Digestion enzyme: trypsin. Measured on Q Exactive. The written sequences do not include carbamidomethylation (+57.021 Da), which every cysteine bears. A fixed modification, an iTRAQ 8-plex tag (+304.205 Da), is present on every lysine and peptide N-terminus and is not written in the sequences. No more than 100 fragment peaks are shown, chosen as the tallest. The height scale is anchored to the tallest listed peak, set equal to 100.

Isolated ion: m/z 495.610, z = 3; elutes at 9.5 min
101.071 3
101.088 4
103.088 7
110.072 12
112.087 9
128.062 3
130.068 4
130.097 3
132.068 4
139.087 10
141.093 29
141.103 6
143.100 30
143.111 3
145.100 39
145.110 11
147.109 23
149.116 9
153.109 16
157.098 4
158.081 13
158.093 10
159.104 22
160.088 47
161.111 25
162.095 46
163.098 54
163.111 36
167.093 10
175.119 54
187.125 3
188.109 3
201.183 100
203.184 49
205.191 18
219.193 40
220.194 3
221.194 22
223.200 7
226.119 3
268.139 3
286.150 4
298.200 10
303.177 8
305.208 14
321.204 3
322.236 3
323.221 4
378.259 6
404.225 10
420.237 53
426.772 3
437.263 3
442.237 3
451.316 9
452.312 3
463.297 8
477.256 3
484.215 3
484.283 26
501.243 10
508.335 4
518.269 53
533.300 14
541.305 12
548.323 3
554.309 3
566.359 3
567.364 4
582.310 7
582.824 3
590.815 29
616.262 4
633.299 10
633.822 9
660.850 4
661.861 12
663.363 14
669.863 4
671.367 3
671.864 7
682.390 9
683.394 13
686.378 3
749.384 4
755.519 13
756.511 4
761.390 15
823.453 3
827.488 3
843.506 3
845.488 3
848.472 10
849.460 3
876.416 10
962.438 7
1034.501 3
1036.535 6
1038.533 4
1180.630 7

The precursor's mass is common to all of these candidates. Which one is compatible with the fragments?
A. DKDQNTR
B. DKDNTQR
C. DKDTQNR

DKDNTQR, listed as B.

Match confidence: 99%
Interpreted peaks:
* 101.071 = Imm-Q
* 112.087 = Imm-R-NH3
* 158.093 = y1-NH3
* 175.119 = y1
* 286.150 = y2-NH3
* 303.177 = y2
* 404.225 = y3
* 420.237 = b1
* 426.772 = b2(2+)
* 484.283 = b3(2+)
* 501.243 = y4-NH3
* 518.269 = y4
* 533.300 = y6(2+)
* 541.305 = b4(2+)
* 582.824 = b5-H2O(2+)
* 616.262 = y5-NH3
* 633.299 = y5